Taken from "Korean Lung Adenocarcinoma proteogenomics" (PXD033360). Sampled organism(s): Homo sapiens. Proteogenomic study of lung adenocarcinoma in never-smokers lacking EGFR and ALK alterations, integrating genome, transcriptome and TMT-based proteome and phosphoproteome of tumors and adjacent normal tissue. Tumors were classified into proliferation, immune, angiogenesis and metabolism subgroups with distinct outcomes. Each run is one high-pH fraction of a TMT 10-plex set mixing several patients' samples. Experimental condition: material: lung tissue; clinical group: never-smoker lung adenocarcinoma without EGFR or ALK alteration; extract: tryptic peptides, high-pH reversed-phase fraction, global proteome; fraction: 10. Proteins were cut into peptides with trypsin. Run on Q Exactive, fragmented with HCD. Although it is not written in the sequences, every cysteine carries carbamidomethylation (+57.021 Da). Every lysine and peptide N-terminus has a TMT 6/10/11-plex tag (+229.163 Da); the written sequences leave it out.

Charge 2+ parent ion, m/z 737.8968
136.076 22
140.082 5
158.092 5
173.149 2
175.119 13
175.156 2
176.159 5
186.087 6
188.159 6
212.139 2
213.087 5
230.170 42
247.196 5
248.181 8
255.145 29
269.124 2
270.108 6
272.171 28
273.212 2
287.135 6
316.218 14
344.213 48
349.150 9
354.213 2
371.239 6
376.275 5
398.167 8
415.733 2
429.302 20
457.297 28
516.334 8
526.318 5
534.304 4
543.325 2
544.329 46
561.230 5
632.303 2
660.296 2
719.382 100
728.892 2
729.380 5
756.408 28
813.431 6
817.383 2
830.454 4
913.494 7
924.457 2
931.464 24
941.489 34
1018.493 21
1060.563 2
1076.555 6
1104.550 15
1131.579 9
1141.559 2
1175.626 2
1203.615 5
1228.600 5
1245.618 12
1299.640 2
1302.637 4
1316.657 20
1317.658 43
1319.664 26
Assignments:
| m/z | ion |
|---|---|
| 175.119 | y1 +R |
| 272.171 | y2 +P |
| 371.239 | y3 +V |
| 534.304 | y4 +Y |
| 719.382 | y6 +GQ |
| 931.464 | y8 +PD |
| 1018.493 | y9 +S |
| 1131.579 | y10 +L |
| 344.213 | b1 +N |
| 457.297 | b2 +L |
| 544.329 | b3 +S |
| 756.408 | b5 +PD |
| 813.431 | b6 +G |
| 941.489 | b7 +Q |
| 1104.550 | b8 +Y |
| 1203.615 | b9 +V |
| 158.092 | y1-NH3 |
| 255.145 | y2-NH3 |
| 354.213 | y3-NH3 |
| 817.383 | y7-NH3 |
| 526.318 | b3-H2O |
| 924.457 | b7-NH3 |
| 316.218 | a1 |
| 429.302 | a2 |
| 516.334 | a3 |
| 913.494 | a7 |
| 1076.555 | a8 |
| 1175.626 | a9 |
| 728.892 | precursor-H2O(2+) |
| 729.380 | precursor-NH3(2+) |
| 186.087 | internal-GQ |
| 213.087 | internal-PD |
| 270.108 | internal-PDG |
| 349.150 | internal-GQY |
| 398.167 | internal-PDGQ |
| 561.230 | internal-PDGQY |
| 660.296 | internal-PDGQYV |
| 136.076 | imm(Y) |
| 230.170 | whole tag |
Likeliest peptide: NLSPDGQYVPR
Confidence: 0.99
Lower-ranked matches: none close
Mods: only the fixed ones | Calculated mass: 1473.7779 Da | Mass error: +0.8 ppm | Bonds covered: 9 of 10 | Organism: Homo sapiens | Observed mass: 1473.779 Da